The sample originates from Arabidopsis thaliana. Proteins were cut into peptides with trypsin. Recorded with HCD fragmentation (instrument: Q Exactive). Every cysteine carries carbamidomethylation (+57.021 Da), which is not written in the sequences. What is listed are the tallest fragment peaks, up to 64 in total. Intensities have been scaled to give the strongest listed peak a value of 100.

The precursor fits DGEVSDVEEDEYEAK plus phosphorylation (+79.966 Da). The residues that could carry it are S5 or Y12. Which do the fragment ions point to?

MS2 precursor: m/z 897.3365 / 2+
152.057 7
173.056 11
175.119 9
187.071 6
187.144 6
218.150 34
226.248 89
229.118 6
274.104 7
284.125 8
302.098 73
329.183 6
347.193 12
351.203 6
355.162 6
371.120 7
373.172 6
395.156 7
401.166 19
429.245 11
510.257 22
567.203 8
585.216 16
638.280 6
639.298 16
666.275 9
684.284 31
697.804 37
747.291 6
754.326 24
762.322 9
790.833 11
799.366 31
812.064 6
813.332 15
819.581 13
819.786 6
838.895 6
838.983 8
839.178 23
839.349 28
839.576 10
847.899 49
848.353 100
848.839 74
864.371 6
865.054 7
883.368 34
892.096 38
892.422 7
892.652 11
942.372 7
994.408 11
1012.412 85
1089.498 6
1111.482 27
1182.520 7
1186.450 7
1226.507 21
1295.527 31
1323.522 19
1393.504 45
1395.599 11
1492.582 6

Modified at S5: DGEVS[Phospho]DVEEDEYEAK. Looking at y7 at 883.368, y8 at 1012.412 and y9 at 1111.482, the match is with S5, not with Y12.

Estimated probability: 99%
Peak identities: 848.353 (parent-H3PO4++), 1012.412 (y8), 302.098 (b3), 1393.504 (y11), 697.804 (y12-H3PO4++), 218.150 (y2), 883.368 (y7), 684.284 (b7-H3PO4), 1295.527 (y11-H3PO4), 1111.482 (y9), 754.326 (y6), 510.257 (y4), 1226.507 (y10), 401.166 (b4), 585.216 (b6-H3PO4), 639.298 (y5), 813.332 (b8-H3PO4), 347.193 (y3), 790.833 (y14-H3PO4++), 994.408 (y8-H2O), 173.056 (b2), 762.322 (y13-H3PO4++), 942.372 (b9-H3PO4), 1186.450 (b11-H3PO4), 274.104 (a3), 373.172 (a4), 329.183 (y3-H2O), 187.071 (internal GE), 1492.582 (y12), 229.118 (internal EV)